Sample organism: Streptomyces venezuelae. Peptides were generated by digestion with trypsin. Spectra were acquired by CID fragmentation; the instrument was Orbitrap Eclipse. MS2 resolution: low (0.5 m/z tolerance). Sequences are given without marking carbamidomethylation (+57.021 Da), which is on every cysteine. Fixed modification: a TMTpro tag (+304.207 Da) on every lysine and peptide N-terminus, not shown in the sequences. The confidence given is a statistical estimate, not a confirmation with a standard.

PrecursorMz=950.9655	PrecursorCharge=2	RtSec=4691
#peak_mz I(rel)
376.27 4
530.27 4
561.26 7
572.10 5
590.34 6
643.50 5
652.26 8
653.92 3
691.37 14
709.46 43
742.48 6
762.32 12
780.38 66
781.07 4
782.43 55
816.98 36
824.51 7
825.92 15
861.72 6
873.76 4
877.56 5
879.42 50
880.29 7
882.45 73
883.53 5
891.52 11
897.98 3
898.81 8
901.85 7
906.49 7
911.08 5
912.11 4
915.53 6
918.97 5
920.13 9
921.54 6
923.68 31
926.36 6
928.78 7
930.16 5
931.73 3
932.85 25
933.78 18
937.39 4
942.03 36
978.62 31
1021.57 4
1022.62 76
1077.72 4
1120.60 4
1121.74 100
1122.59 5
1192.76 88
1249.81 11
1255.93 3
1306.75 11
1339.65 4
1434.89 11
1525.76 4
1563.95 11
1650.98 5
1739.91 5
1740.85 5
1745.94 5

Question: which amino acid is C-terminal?
It is threonine (T).

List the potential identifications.
1. AGEFDVVVAGGQESMT (prob. 99%)

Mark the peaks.
652.26 (y6) | 780.38 (y8) | 879.42 (y9) | 978.62 (y10) | 1077.72 (y11) | 1339.65 (y13) | 1525.76 (y15) | 376.27 (b1) | 824.51 (b5) | 923.68 (b6) | 1022.62 (b7) | 1121.74 (b8) | 1249.81 (b10) | 1306.75 (b11) | 1434.89 (b12) | 1563.95 (b13) | 1650.98 (b14) | 691.37 (y7-H2O) | 709.46 (b4 or y7) | 1192.76 (y12 or b9) | 942.03 (precursor-H2O 2+) | 880.29 (y9 isotope) | 1122.59 (b8 isotope)

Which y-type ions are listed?
y6, y8, y9, y10, y11, y13 and y15.

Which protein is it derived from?
Probable acetyl-CoA acetyltransferase (DEJ46_12185, A0A5P2APK8), residues 109 to 124 (shared; other genes: 1).

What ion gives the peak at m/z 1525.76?
m/z 1525.76 is identified as y15, representing the last 15 residues (GEFDVVVAGGQESMT), charge 1+.